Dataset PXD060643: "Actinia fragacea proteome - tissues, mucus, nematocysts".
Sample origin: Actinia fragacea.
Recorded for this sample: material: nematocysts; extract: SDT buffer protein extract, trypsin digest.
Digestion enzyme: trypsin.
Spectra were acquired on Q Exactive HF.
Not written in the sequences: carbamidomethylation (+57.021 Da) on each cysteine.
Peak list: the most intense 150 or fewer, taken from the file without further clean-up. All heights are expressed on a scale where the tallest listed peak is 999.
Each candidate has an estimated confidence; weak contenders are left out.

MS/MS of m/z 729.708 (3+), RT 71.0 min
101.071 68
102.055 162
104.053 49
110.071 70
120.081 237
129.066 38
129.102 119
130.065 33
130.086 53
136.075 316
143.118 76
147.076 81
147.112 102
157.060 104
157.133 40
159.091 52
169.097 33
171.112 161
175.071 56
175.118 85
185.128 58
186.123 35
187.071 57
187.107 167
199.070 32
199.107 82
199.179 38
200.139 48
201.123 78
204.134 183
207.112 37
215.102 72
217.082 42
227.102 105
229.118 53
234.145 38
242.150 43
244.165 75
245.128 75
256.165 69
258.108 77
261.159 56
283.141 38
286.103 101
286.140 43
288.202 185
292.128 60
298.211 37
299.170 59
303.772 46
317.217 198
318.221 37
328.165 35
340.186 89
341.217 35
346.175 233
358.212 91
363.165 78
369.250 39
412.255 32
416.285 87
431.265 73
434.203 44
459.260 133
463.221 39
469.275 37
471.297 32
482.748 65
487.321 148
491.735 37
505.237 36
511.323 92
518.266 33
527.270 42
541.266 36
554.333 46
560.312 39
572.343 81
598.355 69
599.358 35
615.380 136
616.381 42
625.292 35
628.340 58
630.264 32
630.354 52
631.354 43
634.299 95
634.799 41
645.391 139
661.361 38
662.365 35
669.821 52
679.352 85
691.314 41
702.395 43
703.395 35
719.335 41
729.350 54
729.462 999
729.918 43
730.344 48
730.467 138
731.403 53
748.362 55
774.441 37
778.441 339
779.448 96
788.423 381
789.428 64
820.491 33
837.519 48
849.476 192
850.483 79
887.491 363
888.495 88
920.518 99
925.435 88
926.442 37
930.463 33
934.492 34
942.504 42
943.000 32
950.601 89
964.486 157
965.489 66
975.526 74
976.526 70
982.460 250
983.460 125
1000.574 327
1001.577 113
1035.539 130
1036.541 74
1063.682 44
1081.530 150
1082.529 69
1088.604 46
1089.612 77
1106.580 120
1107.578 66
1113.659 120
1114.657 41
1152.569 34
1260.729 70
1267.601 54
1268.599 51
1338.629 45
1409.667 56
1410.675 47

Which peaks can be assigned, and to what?
imm Q (101.071), imm E (102.055), imm H (110.071), y1-H2O (129.102), y1-NH3 (130.086), imm Y (136.075), a2 (147.076), y1 (147.112), b2-H2O (157.060), b2 (175.071), y2-H2O (186.123), y2-NH3 (187.107), y2 (204.134), AVA internal (242.150), y5²⁺ (244.165), ADA internal (258.108), b3-H2O (286.103), VAD internal (286.140), QAV internal (299.170), y3 (317.217), y3 M+1 (318.221), AVLG internal (341.217), AYQ internal (363.165), QAVL internal (412.255), y4 (416.285), AAYQ internal (434.203), y5 (487.321), b9²⁺ (491.735), b10²⁺ (541.266), y6-NH3 (598.355), y6-NH3 M+1 (599.358), y6 (615.380), y6 M+1 (616.381), b12-H2O²⁺ (625.292), b12²⁺ (634.299), b12²⁺ M+1 (634.799), b13²⁺ (669.821), PPHIYA internal (679.352), b7 (748.362), y7 (778.441), y7 M+1 (779.448), y8 (849.476), y8 M+1 (850.483), y9 (920.518), y18²⁺ (942.504), y18²⁺ M+1 (943.000), b9 (982.460), b9 M+1 (983.460), y10 (1035.539), y10 M+1 (1036.541), b10 (1081.530), b10 M+1 (1082.529), y11 (1106.580), y11 M+1 (1107.578), b11 (1152.569), b12 (1267.601), b12 M+1 (1268.599), b13 (1338.629), b14 (1409.667), b14 M+1 (1410.675)

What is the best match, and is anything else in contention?
SSEPPHIYAVADAAYQAVLGK [confident, 99%]